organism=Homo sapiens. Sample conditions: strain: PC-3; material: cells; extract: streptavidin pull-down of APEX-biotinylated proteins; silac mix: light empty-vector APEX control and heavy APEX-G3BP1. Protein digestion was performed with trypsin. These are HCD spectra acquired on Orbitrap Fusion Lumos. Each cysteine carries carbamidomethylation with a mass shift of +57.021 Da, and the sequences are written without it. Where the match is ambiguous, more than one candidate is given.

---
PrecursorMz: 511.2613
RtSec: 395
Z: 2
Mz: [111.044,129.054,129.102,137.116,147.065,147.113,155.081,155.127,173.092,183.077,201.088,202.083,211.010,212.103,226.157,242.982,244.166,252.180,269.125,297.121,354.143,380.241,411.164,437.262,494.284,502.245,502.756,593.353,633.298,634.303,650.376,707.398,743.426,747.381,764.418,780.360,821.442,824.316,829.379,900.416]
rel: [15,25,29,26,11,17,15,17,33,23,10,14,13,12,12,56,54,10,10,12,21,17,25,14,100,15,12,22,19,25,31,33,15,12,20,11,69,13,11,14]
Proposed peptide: EAGGGGVGGPGAK[Label:13C(6)15N(2)] (0.99)
Elemental formula: C35[13C]6H68N12[15N]2O16 | Mass error: +0.1 ppm | Matched intensity: 57% | Protein: SERPINE1 mRNA-binding protein 1 (SERBP1, Q8NC51) | Position in protein: 40-52 | Species: Homo sapiens | Measured neutral mass: 1020.508 Da | Residues whose order the peaks leave open: E1-A2, P10-A12
Assigned peaks: y(1)-H2O 137.116, internal GP 155.081, y(1) 155.127, a(2) 173.092, b(2)-H2O 183.077, b(2) 201.088, internal GGP 212.103, internal GGPG 269.125, b(4)-H2O 297.121, b(5)-H2O 354.143, y(4) 380.241, b(6)-H2O 411.164, y(5) 437.262, y(6) 494.284, precursor-NH3^2 502.756, y(7) 593.353, y(8) 650.376, y(9) 707.398, y(10) 764.418, y(11) 821.442